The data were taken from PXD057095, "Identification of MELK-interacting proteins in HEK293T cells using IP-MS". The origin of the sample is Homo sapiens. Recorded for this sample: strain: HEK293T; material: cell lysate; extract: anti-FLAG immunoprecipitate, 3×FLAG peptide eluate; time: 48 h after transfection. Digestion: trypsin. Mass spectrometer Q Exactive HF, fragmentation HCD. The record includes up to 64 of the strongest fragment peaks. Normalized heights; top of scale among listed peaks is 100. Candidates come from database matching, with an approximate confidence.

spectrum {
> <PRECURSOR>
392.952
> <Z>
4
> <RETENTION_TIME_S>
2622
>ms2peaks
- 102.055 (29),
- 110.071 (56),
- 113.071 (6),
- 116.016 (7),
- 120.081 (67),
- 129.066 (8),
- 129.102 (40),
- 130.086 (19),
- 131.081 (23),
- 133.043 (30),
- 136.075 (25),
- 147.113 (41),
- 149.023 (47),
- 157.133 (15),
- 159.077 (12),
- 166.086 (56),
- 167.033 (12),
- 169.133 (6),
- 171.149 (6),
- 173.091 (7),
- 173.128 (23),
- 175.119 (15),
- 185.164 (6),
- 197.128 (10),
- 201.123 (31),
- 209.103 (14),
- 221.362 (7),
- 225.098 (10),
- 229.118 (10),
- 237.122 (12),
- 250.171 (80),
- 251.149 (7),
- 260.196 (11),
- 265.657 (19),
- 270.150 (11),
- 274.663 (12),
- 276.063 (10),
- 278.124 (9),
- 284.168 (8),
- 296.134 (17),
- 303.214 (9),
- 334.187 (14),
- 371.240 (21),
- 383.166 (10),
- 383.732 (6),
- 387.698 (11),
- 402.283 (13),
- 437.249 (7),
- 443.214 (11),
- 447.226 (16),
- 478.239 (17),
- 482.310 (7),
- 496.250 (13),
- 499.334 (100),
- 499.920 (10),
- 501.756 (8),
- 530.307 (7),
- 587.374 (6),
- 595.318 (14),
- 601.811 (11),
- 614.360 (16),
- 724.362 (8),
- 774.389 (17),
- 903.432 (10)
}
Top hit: ASAHSIVEC[+57.0215]DPVRK
Confidence in the match: near certain
Other candidates: none found
Modified residues: carbamidomethylation on C9
Formula: C65H109N21O22S
Theoretical neutral mass: 1567.7777 Da
Intensity explained: 51%
Cleavages seen: 12 of 13
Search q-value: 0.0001
Protein: Kinesin-like protein KIF11 (KIF11, P52732)
Location: 35-48
Protein's organism: Homo sapiens
Order taken from the database: S5-I6
Peaks accounted for: 102.055 (imm E) | 110.071 (imm H) | 129.102 (y1-H2O) | 130.086 (y1-NH3) | 131.081 (a2) | 133.043 (imm C(cam)) | 147.113 (y1) | 159.077 (b2) | 250.171 (y4(2+)) | 278.124 (int SAH-H2O) | 296.134 (int SAH) | 303.214 (y2) | 383.166 (int SAHS) | 387.698 (y6(2+)) | 402.283 (y3) | 437.249 (int HSIV) | 443.214 (y7-H2O(2+)) | 447.226 (y11(3+)) | 482.310 (y4-NH3) | 499.334 (y4) | 499.920 (y13(3+)) | 501.756 (y8(2+)) | 601.811 (y10(2+)) | 614.360 (y5) | 774.389 (y6) | 903.432 (y7)